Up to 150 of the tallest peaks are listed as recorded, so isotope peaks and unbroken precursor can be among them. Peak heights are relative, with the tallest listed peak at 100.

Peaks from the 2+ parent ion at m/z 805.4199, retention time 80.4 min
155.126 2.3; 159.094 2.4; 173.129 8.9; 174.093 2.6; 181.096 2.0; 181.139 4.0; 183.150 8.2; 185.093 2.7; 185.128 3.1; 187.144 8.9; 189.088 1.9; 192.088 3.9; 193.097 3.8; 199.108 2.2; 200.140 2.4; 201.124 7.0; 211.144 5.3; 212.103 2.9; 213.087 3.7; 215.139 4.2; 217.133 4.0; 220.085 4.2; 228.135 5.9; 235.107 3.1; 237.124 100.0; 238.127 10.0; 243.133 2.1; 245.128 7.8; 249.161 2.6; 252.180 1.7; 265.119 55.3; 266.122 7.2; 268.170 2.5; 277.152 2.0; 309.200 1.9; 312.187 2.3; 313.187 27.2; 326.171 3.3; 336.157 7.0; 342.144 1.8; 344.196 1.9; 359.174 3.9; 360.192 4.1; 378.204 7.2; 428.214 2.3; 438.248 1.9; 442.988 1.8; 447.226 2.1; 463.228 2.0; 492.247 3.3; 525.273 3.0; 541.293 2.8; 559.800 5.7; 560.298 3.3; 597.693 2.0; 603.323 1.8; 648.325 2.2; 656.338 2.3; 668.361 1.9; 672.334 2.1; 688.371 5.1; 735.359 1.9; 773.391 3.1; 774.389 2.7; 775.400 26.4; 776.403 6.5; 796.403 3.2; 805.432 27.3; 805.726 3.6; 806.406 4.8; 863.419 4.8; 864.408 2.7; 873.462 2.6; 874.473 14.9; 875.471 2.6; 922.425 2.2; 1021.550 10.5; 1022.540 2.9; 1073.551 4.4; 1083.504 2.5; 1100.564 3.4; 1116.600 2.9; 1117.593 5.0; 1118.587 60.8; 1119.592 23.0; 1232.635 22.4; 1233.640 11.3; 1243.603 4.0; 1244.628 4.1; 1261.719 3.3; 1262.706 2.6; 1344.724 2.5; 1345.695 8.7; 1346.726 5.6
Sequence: TYINPFVSFLDQR(+10)
Assignment confidence: fairly confident, 85%
Next best: TYINPFVSFIDQR(+10) (doubtful, 10%)
The sequence fits with Ile and with Leu.
Theoretical neutral mass: 1608.8176 Da | Cleavages seen: 11 of 12 | Neutral mass: 1608.825 Da
Fragment ions for the first candidate: a2+ (237.12), y9+ (1118.59), b2+ (265.12), y2+ (313.19), y6+ (775.40), y9+ M+1 (1119.59), y10+ (1232.64), y7+ (874.47), y10+ M+1 (1233.64), y8+ (1021.55), a2+ M+1 (238.13), int PF (245.13), b3+ (378.20), b2+ M+1 (266.12), y6+ M+1 (776.40), int IN (228.14), y9++ (559.80), y5+ (688.37), b3-H2O+ (360.19), int PF-CO (217.13), int NPF (359.17), y9++ M+1 (560.30), b4+ (492.25), p-H2O++ (796.40), int SF (235.11), y1+ (185.13), int NP (212.10), y4+ (541.29), y7+ M+1 (875.47), int IN-CO (200.14), y3+ (428.21), int PFV (344.20)

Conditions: The biological material was derived from Homo sapiens. Recorded for this sample: strain: HAP1; material: cells; dose: 5 µM; time: 4 hours; extract: diGly (ubiquitin remnant) peptide enrichment. Digestion enzyme: trypsin. The spectra come from Q Exactive Plus, and fragmentation was by HCD.